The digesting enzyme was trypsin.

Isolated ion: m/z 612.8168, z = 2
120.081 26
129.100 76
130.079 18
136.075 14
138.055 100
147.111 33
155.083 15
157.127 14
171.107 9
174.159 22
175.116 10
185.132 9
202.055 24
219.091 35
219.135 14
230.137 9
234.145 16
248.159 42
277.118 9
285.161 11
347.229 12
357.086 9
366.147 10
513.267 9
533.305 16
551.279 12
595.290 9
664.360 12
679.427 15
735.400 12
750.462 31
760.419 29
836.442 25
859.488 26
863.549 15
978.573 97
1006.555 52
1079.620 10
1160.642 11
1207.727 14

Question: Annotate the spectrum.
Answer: 120.081 (Imm-F), 129.100 (y1-18), 147.111 (y1), 234.145 (y2), 347.229 (y3), 366.147 (b3), 760.419 (y7), 859.488 (y8), 1006.555 (y9)

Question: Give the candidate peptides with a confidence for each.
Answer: AM(ox)FVDNALLSK
Probability correct: 99%

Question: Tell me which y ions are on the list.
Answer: y1, y2, y3, y7, y8 and y9.

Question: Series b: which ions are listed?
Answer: b3.

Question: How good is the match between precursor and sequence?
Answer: Since the calculated m/z is 612.8183, the error works out to -2.4 ppm.

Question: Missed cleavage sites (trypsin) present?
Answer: It has none.